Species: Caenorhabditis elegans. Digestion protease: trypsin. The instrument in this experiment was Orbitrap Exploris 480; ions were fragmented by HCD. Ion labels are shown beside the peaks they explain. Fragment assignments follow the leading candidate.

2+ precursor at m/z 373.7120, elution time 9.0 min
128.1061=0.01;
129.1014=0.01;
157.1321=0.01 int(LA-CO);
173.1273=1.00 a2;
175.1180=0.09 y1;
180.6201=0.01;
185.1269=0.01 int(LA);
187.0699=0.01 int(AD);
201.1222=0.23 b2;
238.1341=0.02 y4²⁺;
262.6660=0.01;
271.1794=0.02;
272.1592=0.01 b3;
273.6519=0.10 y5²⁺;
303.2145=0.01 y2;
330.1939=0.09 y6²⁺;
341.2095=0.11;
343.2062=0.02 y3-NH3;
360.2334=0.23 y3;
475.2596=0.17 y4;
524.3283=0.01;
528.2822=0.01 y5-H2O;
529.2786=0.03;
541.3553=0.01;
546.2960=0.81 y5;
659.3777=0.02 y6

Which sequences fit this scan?
SLADGKR
ID confidence: 99%
Lower-ranked matches: none

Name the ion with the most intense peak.
Peak m/z 173.1273 -> a2: the first 2 residues (SL), charge 1+, minus CO.

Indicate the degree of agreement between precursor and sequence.
The theoretical m/z is 373.7114, which gives an error of +1.6 ppm.